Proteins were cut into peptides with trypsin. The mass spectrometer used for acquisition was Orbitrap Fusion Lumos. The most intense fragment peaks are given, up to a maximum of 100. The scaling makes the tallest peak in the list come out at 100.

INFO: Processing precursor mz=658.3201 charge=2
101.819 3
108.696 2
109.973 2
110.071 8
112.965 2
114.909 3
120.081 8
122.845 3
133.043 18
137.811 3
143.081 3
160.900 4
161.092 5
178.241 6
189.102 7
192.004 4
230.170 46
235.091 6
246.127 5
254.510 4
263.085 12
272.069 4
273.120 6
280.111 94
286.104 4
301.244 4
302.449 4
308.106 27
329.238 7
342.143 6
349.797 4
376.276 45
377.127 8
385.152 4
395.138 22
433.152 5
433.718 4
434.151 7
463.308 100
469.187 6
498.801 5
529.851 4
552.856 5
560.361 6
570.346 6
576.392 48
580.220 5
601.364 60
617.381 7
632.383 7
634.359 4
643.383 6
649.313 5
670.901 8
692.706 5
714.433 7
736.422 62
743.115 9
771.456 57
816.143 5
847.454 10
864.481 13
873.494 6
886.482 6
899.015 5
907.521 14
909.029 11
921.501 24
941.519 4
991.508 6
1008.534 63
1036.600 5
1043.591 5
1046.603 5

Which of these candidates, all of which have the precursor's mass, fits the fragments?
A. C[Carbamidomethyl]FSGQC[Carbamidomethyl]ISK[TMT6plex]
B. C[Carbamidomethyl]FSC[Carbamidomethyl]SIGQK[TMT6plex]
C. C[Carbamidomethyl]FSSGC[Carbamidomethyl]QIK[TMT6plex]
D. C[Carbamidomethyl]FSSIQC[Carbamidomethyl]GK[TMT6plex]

Pick A, C[Carbamidomethyl]FSGQC[Carbamidomethyl]ISK[TMT6plex]. Totals of matched b and y ions: 10 for A, 5 for B, 5 for C and 5 for D.

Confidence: 0.99
Labelled peaks: 463.308 y2, 280.111 a2, 1008.534 y7, 736.422 y4, 576.392 y3, 230.170 intact tag, 376.276 y1, 308.106 b2, 921.501 y6, 395.138 b3, 133.043 a1, 864.481 y5, 847.454 y5-NH3, 377.127 b3-H2O, 120.081 imm(F), 434.151 b4-H2O, 991.508 y7-NH3, 273.120 internal SGQ, 649.313 p-H2O^2, 580.220 b5, 433.152 internal SGQC[Carbamidomethyl]